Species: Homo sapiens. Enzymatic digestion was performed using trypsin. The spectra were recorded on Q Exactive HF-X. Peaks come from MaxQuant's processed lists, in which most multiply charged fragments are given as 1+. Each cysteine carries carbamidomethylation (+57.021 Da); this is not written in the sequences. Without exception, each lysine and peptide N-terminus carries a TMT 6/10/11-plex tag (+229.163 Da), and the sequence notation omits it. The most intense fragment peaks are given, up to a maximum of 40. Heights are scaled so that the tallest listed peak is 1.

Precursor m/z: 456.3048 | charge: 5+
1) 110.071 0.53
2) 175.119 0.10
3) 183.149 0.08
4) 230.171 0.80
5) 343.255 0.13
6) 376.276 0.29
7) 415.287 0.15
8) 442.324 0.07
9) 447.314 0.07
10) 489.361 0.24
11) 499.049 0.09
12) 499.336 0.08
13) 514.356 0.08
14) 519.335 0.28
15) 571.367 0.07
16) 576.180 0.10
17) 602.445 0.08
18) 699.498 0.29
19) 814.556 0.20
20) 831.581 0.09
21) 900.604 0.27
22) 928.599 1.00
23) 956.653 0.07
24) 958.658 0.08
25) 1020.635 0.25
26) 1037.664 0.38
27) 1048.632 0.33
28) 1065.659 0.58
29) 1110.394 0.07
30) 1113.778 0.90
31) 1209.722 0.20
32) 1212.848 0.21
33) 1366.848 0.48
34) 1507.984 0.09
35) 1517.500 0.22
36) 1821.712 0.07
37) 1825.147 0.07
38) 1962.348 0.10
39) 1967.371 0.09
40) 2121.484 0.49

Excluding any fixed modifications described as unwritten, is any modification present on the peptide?
Nope.

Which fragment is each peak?
376.276: y1 +K
489.361: y2 +L
602.445: y3 +L
699.498: y4 +P
1113.778: y6 +GK
1212.848: y7 +V
814.556: b3 +VQK
928.599: b4 +N
1065.659: b5 +H
1048.632: b5-NH3
900.604: a4
1037.664: a5
415.287: internal GK
514.356: internal VGK
110.071: imm. H
230.171: intact tag

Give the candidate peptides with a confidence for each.
VQKNHVGKPLLK
Estimated probability: 0.99
Lower-ranked matches: n/a

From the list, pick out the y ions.
y1, y2, y3, y4, y6 and y7.

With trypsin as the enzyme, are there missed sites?
Cleavage did not occur after K3; the total is 1.